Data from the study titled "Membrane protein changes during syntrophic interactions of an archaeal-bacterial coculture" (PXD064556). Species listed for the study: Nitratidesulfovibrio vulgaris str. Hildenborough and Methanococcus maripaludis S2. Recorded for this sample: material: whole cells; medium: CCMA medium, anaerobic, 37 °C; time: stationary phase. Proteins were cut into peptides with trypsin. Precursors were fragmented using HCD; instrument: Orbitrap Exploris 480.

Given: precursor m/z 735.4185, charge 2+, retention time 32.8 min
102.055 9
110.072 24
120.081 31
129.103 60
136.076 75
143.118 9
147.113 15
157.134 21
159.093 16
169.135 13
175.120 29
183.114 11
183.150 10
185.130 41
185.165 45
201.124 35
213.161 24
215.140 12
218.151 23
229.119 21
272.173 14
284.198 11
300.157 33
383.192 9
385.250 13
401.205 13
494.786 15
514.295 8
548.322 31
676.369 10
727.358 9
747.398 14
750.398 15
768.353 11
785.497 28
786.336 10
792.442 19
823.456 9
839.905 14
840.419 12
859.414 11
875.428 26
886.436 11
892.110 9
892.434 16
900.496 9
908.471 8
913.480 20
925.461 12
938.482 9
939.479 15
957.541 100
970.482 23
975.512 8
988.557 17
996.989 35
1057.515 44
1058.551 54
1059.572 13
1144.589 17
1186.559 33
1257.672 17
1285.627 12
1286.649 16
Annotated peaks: 185.165 a2, 175.120 y1, 785.497 y7, 213.161 b2, 1144.589 y10, 1257.672 y11, 102.055 immonium E
Assignment: VIIDEDPLTTVVR
Probability: 90%
Modifications: none
Calculated monoisotopic mass: 1468.8137 Da
Error: +5.9 ppm
Share of listed intensity explained: 12%
Backbone bonds with an ion: 4 of 12
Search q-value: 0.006
Species: Nitratidesulfovibrio vulgaris
Observed mass: 1468.822 Da
Order not shown by the fragments: V1-I2, D4-D6, P7-V12